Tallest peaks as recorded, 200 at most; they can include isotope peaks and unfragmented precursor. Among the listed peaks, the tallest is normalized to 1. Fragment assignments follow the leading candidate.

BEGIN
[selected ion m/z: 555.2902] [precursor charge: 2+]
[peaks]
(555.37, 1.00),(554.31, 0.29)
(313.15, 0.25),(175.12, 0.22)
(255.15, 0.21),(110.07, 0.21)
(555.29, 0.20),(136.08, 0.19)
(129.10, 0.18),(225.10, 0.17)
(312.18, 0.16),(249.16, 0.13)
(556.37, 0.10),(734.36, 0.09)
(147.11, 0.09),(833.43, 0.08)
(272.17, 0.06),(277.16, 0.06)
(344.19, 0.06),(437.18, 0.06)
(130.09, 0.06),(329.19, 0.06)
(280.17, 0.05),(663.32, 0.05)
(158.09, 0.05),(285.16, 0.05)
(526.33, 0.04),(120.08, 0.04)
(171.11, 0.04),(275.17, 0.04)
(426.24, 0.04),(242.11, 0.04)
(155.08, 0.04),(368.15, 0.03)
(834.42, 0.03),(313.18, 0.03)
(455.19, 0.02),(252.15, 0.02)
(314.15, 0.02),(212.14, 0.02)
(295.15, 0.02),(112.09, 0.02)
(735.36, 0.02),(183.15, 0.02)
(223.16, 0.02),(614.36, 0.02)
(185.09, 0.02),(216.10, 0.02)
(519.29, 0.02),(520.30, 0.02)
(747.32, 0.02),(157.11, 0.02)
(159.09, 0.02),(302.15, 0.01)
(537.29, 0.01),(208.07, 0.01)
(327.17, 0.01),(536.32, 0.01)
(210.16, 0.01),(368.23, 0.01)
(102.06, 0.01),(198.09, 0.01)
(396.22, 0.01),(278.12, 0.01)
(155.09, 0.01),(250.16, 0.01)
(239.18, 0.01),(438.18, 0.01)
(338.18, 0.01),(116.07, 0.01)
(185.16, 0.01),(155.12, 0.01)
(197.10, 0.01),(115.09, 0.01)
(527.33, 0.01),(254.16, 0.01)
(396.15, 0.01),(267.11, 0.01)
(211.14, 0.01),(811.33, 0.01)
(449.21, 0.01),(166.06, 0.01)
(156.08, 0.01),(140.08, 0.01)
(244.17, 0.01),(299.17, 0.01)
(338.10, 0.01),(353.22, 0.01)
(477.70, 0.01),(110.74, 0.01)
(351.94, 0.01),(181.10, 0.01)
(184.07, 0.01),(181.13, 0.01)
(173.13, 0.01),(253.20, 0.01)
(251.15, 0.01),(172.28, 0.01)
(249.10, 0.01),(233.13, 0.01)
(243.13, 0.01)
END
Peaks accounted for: imm(H) (110.07), imm(R-NH3) (112.09), imm(Y) (136.08), y1-H2O (157.11), y1-NH3 (158.09), y1 (175.12), a2 (249.16), b2 (277.16), y2 (338.18), precursor^2 (555.29), y5 (663.32), y6 (734.36), y6 iso1 (735.36), y7 (833.43)
Best hit: YLVASHTYR, probable, 95%
Mods: none; Molecular formula: C51H76N14O14; Calculated mass: 1108.5665 Da; Mass error: -0.6 ppm; Intensity explained: 25%; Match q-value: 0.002; From protein: NTF2 domain-containing protein (NCU03631, Q1K7Q3); Position in protein: 178-186; Order not fixed by the main ion series: Y1-L2, S5-T7

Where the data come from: Sample origin: Neurospora crassa. Protease for the digest: trypsin. The experiment used Q Exactive as its mass spectrometer.